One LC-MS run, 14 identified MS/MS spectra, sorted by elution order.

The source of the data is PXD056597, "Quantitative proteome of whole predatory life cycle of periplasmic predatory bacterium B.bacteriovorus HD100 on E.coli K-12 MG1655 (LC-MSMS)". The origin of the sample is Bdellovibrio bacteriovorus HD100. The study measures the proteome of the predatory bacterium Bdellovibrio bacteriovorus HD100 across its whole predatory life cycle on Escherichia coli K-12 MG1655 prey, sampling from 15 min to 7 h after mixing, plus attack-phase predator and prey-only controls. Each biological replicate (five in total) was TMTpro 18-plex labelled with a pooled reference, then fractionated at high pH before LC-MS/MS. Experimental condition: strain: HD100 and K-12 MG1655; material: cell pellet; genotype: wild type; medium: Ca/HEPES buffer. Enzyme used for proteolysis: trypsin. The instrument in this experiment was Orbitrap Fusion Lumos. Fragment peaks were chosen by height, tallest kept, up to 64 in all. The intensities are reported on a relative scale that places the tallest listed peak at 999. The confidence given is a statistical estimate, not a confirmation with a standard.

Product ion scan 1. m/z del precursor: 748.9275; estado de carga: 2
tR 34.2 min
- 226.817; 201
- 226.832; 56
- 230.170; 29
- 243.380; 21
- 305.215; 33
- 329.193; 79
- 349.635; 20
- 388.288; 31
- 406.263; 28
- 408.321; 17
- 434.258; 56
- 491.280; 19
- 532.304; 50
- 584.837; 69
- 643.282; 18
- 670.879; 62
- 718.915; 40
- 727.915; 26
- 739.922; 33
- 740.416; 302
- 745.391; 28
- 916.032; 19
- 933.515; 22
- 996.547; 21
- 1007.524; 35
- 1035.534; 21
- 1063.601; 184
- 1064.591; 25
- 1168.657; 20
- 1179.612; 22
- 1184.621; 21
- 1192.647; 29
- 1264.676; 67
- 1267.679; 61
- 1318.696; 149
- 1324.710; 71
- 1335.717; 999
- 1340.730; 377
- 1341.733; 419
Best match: [TMTpro]-EGGGMK[TMTpro]PGR (0.85) or something unlisted (0.15)
Elemental formula: C51[13C]14H111N15[15N]4O18S; Protein's organism: Bdellovibrio bacteriovorus; Measured neutral mass: 1495.840 Da; Order taken from the database: G3-K6, P7-R9
Identified fragments: y3 329.193; y8 1063.601; y8++ 532.304; b1 434.258; b2 491.280; b6 1168.657; b6++ 584.837; a1 406.263; prec-H2O++ 739.922; prec-NH3++ 740.416; cleaved tag 305.215

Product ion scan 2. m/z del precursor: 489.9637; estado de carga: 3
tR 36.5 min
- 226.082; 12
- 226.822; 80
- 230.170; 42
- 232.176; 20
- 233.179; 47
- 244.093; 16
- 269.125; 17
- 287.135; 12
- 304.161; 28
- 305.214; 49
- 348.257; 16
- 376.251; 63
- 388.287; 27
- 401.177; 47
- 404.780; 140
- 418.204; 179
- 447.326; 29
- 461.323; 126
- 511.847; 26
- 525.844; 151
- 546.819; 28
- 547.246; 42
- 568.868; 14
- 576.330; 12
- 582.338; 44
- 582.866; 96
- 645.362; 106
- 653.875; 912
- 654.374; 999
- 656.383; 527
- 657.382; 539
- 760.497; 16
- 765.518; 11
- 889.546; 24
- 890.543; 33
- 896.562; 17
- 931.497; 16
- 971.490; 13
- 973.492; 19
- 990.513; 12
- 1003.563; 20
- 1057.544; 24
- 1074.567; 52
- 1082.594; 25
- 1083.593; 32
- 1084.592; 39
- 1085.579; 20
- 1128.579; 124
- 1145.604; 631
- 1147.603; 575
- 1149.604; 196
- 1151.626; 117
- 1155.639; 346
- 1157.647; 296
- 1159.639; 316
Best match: [TMTpro]-AK[TMTpro]LENER (0.90)
Elemental formula: C51[13C]14H112N14[15N]4O19; Protein's organism: Bdellovibrio bacteriovorus; Measured neutral mass: 1466.869 Da; Order taken from the database: E6-R7
Identified fragments: y2 304.161; y3 418.204; y4 547.246; y6++ 546.819; b1 376.251; b2++ 404.780; b3++ 461.323; b4++ 525.844; b5++ 582.866; y2-NH3 287.135; y3-NH3 401.177; a1 348.257; cleaved tag 305.214

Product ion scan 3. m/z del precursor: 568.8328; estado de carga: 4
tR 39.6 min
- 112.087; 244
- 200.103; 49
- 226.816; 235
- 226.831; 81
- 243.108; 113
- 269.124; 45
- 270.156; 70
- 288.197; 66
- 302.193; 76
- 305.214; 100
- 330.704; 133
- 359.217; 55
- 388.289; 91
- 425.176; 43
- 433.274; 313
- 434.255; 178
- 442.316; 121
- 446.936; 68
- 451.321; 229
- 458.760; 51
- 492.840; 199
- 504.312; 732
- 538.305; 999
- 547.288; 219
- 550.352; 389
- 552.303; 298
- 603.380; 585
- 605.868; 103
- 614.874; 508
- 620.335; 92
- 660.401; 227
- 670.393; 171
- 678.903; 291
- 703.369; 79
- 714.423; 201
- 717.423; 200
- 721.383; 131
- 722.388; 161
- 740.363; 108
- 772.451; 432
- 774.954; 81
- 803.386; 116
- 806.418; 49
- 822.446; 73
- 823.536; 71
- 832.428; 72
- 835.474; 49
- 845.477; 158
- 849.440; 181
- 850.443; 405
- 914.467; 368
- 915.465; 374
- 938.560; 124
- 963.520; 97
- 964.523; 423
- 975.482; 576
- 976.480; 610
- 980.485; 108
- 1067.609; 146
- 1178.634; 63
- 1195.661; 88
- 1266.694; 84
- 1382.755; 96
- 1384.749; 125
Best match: [TMTpro]-QAVGGQAQEDTK[TMTpro]K[TMTpro] (0.99)
Elemental formula: C79[13C]21H169N21[15N]6O31; Protein's organism: Bdellovibrio bacteriovorus; Measured neutral mass: 2271.302 Da; Order taken from the database: none
Identified fragments: y1 451.321; y2++ 442.316; y3++ 492.840; y4++ 550.352; y5++ 614.874; y6++ 678.903; y7++ 714.423; y10++ 835.474; b1 433.274; b2 504.312; b3 603.380; b4 660.401; b5 717.423; b6 845.477; y5-H2O++ 605.868; y6-NH3++ 670.393; int. QA 200.103; int. GGQ 243.108; cleaved tag 305.214

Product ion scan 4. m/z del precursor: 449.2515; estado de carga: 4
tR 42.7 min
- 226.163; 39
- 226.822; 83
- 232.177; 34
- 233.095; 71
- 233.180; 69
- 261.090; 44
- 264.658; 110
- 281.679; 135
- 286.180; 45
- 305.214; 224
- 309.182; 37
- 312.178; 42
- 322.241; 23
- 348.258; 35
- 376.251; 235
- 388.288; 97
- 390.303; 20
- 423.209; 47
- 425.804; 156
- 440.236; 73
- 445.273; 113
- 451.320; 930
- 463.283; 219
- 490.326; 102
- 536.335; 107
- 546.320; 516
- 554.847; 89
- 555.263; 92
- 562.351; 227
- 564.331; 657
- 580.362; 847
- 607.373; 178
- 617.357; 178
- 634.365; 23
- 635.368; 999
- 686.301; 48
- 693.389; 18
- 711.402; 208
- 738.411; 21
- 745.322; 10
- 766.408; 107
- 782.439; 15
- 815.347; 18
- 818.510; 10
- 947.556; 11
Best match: [TMTpro]-IK[TMTpro]EEMDQHR (0.90)
Elemental formula: C64[13C]14H130N18[15N]4O23S; Protein's organism: Bdellovibrio bacteriovorus; Measured neutral mass: 1792.977 Da; Order taken from the database: I1-K2, H8-R9
Identified fragments: y2 312.178; y3 440.236; y4 555.263; y5 686.301; y6 815.347; b2++ 425.804; b3++ 490.326; b4++ 554.847; y3-NH3 423.209; a1 390.303; cleaved tag 305.214
Likely also present: [TMTpro]-ASTAMEK[TMTpro], 3+, precursor 449.26. Ions: y1 451.320; b2 463.283; b3 564.331; y2 580.362; b4 635.368; y3 711.402; b5 766.408; y4 782.439

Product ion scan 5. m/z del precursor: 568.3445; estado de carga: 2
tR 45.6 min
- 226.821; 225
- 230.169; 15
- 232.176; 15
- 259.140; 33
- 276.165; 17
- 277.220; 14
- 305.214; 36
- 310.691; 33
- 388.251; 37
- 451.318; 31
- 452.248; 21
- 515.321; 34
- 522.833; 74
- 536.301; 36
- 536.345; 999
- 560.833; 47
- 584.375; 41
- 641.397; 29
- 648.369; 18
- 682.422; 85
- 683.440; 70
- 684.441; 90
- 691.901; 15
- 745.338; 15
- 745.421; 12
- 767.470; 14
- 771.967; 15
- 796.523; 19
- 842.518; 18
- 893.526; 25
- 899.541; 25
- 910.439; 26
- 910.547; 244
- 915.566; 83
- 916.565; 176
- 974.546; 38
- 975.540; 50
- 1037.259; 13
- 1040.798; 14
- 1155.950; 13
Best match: [TMTpro]-M[Oxidation]PVVITR (0.90)
Elemental formula: C44[13C]7H91N11[15N]2O13S; Protein's organism: Bdellovibrio bacteriovorus; Measured neutral mass: 1134.674 Da; Order taken from the database: P2-V3, V4-I5, T6-R7
Identified fragments: y2 276.165; y6 684.441; b1 452.248; b3 648.369; y2-NH3 259.140; b3-CH4SO 584.375; b4-CH4SO 683.440; b5-CH4SO 796.523; b5-H2O 842.518; prec-CH4SO++ 536.345; cleaved tag 305.214

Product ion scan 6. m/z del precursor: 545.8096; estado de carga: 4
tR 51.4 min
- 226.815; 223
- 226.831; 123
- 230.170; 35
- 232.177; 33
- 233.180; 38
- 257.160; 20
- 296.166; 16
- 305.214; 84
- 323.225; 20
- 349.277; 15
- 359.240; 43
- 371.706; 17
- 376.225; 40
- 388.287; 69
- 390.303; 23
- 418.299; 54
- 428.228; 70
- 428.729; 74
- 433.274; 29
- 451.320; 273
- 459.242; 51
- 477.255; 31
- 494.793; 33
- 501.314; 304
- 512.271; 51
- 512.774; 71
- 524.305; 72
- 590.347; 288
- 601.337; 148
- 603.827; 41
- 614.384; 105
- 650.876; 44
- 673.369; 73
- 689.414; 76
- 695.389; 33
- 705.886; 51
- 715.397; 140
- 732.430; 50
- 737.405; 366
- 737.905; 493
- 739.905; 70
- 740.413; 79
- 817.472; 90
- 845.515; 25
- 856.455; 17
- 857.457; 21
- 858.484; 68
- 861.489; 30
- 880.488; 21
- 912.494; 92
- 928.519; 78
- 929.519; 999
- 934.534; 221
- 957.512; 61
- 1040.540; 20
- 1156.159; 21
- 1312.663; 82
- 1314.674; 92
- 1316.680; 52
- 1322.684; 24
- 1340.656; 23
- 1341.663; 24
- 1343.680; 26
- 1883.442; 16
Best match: [TMTpro]-DAYK[TMTpro]DVEHYK[TMTpro] (0.90)
Elemental formula: C81[13C]21H157N17[15N]6O28; Protein's organism: Bdellovibrio bacteriovorus; Measured neutral mass: 2179.209 Da; Order taken from the database: D1-D5
Identified fragments: y1 451.320; y2 614.384; y3++ 376.225; y4 880.488; b5++ 601.337; b6++ 650.876; b7++ 715.397; b9-H2O++ 856.455; cleaved tag 305.214

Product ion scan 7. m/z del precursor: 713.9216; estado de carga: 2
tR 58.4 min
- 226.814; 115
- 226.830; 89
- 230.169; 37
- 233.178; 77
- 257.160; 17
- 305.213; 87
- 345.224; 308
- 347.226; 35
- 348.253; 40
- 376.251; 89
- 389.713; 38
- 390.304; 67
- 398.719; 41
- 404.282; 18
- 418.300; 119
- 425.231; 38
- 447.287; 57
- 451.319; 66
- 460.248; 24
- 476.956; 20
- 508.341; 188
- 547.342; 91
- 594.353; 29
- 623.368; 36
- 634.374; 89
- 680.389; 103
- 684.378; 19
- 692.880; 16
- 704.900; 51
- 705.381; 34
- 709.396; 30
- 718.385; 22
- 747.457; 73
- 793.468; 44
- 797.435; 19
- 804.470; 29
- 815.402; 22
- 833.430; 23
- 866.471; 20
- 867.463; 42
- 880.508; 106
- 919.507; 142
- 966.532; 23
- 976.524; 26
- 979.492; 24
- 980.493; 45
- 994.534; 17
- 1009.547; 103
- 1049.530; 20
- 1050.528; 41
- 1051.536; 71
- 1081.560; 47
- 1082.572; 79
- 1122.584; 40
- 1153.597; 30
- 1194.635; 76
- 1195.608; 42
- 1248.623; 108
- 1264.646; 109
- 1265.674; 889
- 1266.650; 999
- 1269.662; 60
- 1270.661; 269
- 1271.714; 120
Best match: [TMTpro]-IESLGDGK[TMTpro] (0.99)
Elemental formula: C50[13C]14H109N11[15N]4O20; Protein's organism: Bdellovibrio bacteriovorus; Measured neutral mass: 1425.829 Da; Order taken from the database: none
Identified fragments: y1 451.319; y2 508.341; y3 623.368; y4 680.389; y5 793.468; y6 880.508; y7 1009.547; b1 418.300; b2 547.342; b3 634.374; b4 747.457; b5 804.470; b6 919.507; b7 976.524; a1 390.304; cleaved tag 305.213
Likely also present: [TMTpro]-AAFNSAVDAVR, 2+, precursor 712.89. Ions: y3 345.224; b2 447.287; y4 460.248; b3 594.353; b6 866.471; y10 1049.530

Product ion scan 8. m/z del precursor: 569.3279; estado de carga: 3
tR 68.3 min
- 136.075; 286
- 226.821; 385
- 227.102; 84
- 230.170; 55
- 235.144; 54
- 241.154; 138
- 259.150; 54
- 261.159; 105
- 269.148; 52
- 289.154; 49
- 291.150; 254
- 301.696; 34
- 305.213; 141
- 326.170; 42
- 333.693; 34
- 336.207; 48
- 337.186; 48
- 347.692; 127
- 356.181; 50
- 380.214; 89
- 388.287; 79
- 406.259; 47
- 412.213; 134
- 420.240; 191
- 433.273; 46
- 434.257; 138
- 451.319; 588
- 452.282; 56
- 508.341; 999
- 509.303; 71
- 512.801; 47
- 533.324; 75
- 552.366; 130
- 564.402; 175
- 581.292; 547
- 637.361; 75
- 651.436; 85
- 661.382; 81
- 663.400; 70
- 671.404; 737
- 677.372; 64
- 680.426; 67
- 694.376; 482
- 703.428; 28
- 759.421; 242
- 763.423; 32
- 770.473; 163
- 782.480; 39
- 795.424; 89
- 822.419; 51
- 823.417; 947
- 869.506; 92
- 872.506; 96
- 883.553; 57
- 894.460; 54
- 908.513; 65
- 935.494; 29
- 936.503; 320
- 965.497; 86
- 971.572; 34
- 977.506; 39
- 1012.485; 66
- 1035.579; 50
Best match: [TMTpro]-EM[Oxidation]LEIVYGK[TMTpro] (0.99)
Elemental formula: C65[13C]14H130N12[15N]4O22S; Protein's organism: Bdellovibrio bacteriovorus; Measured neutral mass: 1704.962 Da; Order taken from the database: none
Identified fragments: y1 451.319; y2 508.341; y3 671.404; y3++ 336.207; y4 770.473; y5 883.553; b1 434.257; b2 581.292; b3 694.376; b4 823.417; b5 936.503; b6 1035.579; b4-CH4SO 759.421; b5-CH4SO 872.506; b6-CH4SO 971.572; a1 406.259; a4 795.424; a5 908.513; Imm-Y 136.075; cleaved tag 305.213

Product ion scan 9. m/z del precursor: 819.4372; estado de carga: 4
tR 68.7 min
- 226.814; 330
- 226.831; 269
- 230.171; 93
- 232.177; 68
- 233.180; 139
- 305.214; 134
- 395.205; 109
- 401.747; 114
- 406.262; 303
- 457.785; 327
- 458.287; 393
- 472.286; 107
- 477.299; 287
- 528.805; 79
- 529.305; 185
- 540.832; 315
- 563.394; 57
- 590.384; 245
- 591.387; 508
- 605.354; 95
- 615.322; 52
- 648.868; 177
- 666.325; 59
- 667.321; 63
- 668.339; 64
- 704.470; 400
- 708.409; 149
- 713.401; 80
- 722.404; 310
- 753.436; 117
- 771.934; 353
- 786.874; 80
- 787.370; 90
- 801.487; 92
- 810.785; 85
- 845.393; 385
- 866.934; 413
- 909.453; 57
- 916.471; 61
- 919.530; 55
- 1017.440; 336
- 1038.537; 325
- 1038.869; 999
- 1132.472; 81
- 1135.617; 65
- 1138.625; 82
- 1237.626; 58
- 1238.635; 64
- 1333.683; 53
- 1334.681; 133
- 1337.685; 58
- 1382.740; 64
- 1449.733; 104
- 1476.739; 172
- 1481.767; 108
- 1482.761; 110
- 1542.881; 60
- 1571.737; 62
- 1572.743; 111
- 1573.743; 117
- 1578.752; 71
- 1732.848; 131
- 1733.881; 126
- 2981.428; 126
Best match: [TMTpro]-VK[TMTpro]EDESFVPAK[TMTpro]DGDYWYSAR (0.90)
Elemental formula: C131[13C]21H227N29[15N]6O44; Protein's organism: Bdellovibrio bacteriovorus; Measured neutral mass: 3273.720 Da; Order taken from the database: V1-D4, P9-K11, G13-D14, Y15-R20
Identified fragments: y6 845.393; y8 1017.440; y9 1132.472; y12 1732.848; y12++ 866.934; y13++ 916.471; b4++ 540.832; b5++ 605.354; b6++ 648.868; b7++ 722.404; b8 1542.881; b8++ 771.934; b12+++ 753.436; b14+++ 810.785; b7-H2O++ 713.401; cleaved tag 305.214

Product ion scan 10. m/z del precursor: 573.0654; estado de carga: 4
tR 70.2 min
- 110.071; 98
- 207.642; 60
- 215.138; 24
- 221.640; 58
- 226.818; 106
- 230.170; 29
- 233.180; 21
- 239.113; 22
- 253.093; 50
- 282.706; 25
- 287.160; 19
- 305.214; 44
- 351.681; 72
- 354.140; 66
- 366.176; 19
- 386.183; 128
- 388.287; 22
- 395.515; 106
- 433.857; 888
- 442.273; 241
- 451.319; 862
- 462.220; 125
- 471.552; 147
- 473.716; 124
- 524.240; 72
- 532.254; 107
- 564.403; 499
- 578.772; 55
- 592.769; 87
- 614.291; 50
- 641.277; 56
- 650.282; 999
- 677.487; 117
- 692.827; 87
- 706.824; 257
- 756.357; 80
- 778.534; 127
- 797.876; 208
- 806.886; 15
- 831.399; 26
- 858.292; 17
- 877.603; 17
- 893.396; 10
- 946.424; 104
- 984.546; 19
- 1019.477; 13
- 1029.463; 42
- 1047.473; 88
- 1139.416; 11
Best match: [TMTpro]-HMEEDTHDLVTLIK[TMTpro] (0.99)
Elemental formula: C88[13C]14H167N21[15N]4O31S; Protein's organism: Bdellovibrio bacteriovorus; Measured neutral mass: 2288.232 Da; Order taken from the database: none
Identified fragments: y1 451.319; y2 564.403; y2++ 282.706; y3 677.487; y4 778.534; y5 877.603; b1 442.273; b1++ 221.640; b2++ 287.160; b3++ 351.681; b4 831.399; b5 946.424; b5++ 473.716; b6 1047.473; b6++ 524.240; b7++ 592.769; b7+++ 395.515; b8++ 650.282; b8+++ 433.857; b9++ 706.824; b9+++ 471.552; b10++ 756.357; b11++ 806.886; b6-H2O 1029.463; b8-H2O++ 641.277; b11-H2O++ 797.876; a6 1019.477; int. TL 215.138; int. TH 239.113; int. HD 253.093; int. DTH 354.140; int. HDL 366.176; Imm-H 110.071; cleaved tag 305.214

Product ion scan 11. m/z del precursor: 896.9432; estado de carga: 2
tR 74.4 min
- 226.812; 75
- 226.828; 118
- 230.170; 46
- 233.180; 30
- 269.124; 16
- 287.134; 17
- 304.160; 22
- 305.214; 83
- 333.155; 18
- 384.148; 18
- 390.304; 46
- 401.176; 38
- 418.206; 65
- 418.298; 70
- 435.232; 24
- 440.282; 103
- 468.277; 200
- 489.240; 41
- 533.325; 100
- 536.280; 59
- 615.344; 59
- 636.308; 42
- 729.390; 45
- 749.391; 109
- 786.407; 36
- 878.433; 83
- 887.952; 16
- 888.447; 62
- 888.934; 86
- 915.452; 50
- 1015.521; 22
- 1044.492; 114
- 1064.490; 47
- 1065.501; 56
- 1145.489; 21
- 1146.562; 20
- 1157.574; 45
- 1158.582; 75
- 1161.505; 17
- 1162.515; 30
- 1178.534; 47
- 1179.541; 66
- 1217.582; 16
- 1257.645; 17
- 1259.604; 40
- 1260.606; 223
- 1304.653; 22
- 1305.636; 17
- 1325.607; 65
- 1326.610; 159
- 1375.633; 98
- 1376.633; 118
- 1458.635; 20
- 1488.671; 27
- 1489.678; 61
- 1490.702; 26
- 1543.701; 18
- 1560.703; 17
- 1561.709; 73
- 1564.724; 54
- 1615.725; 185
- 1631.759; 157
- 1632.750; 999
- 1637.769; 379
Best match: [TMTpro]-YFNGEELFANER (0.99)
Elemental formula: C75[13C]7H118N18[15N]2O25; Protein's organism: Bdellovibrio bacteriovorus; Measured neutral mass: 1791.872 Da; Order taken from the database: E11-R12
Identified fragments: y2 304.160; y3 418.206; y4 489.240; y5 636.308; y6 749.391; y7 878.433; y9 1064.490; y10 1178.534; y11 1325.607; b1 468.277; b2 615.344; b3 729.390; b4 786.407; b5 915.452; b6 1044.492; b7 1157.574; b8 1304.653; y2-NH3 287.134; y3-NH3 401.176; y10-NH3 1161.505; a1 440.282; int. FAN 333.155; cleaved tag 305.214; y9 isotope 1065.501; y10 isotope 1179.541

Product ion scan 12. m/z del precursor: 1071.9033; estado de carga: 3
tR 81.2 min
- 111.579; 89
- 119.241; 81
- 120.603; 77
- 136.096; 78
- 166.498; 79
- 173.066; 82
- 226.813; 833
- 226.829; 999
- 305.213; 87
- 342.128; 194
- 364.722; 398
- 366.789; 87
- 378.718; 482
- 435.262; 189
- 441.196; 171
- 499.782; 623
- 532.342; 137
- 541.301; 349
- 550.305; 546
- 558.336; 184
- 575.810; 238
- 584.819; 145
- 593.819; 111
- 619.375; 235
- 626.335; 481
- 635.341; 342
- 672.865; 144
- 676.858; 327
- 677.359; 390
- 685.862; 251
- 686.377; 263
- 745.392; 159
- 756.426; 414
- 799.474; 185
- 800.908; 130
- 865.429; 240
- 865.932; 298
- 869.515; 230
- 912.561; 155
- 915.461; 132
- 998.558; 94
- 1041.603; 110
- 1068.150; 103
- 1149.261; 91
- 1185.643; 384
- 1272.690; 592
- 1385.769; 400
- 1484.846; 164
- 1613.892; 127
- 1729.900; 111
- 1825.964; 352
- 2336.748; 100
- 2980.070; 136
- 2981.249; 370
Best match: [TMTpro]-INSHIETSTTPDEVLSGSEILQAQLAR (0.99)
Elemental formula: C131[13C]7H230N36[15N]2O49; Protein's organism: Bdellovibrio bacteriovorus; Measured neutral mass: 3212.688 Da; Order taken from the database: I1-N2, P11-D12, G17-S18, L21-Q22, A23-R27
Identified fragments: y5 558.336; y7 799.474; y8 912.561; y9 1041.603; y11 1185.643; y12 1272.690; y13 1385.769; y14 1484.846; y15 1613.892; y17 1825.964; b2 532.342; b3 619.375; b4 756.426; b4++ 378.718; b5 869.515; b5++ 435.262; b6 998.558; b6++ 499.782; b7++ 550.305; b8++ 593.819; b12++ 800.908; b13++ 865.429; y5-NH3 541.301; b8-H2O++ 584.819; b9-H2O++ 635.341; b10-H2O++ 685.862; int. PDE 342.128; int. PDEV 441.196; cleaved tag 305.213; b13++ isotope 865.932

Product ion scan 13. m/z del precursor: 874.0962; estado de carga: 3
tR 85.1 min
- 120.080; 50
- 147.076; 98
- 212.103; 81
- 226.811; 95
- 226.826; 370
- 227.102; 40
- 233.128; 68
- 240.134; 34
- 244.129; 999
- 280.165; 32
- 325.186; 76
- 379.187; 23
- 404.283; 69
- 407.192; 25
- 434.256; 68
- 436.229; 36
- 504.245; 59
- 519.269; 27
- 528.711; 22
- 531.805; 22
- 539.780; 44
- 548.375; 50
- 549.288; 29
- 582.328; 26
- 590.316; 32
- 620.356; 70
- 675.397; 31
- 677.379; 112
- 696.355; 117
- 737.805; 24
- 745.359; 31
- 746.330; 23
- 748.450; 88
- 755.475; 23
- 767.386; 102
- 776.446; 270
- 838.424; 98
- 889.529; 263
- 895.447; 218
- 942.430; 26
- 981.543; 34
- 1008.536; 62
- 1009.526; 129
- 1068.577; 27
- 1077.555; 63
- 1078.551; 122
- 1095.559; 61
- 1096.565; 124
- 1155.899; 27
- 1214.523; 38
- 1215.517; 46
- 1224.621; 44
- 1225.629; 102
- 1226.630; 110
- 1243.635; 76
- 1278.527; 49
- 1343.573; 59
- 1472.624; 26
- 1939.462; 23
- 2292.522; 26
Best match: [TMTpro]-VTDGVLPNIESADQMYM[Oxidation]NFR (0.85) or something unlisted (0.15)
Elemental formula: C107[13C]7H179N27[15N]2O37S2; Protein's organism: Bdellovibrio bacteriovorus; Measured neutral mass: 2619.267 Da; Order taken from the database: T2-D3, P7-E10, S11-M15, Y16-M17, N18-R20
Identified fragments: y3 436.229; y5 746.330; y10 1278.527; b1 404.283; b3 620.356; b4 677.379; b5 776.446; b6 889.529; y4-CH4SO 519.269; y10-CH4SO 1214.523; y11-CH4SO 1343.573; a5 748.450; Imm-F 120.080; y10-CH4SO isotope 1215.517

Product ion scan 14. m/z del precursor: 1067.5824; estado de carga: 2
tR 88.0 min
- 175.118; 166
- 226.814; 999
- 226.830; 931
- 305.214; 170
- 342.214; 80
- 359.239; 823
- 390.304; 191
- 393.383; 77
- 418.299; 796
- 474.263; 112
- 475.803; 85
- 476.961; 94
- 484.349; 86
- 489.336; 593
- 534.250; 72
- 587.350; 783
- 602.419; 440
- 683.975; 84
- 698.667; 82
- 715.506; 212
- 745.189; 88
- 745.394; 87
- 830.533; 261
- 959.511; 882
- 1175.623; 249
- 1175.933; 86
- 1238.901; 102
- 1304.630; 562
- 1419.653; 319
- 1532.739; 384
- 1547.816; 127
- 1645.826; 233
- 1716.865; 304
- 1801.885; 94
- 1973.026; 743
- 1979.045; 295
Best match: [TMTpro]-LALLDETDSGLDIDALR (0.99)
Elemental formula: C86[13C]7H157N21[15N]2O33; Protein's organism: Bdellovibrio bacteriovorus; Measured neutral mass: 2133.150 Da; Order taken from the database: E6-D8, S9-D12, A15-L16
Identified fragments: y1 175.118; y3 359.239; y4 474.263; y5 587.350; y9 959.511; y12 1304.630; y13 1419.653; y14 1532.739; y15 1645.826; y16 1716.865; b1 418.299; b2 489.336; b3 602.419; b4 715.506; b5 830.533; b12 1547.816; y3-NH3 342.214; a1 390.304; cleaved tag 305.214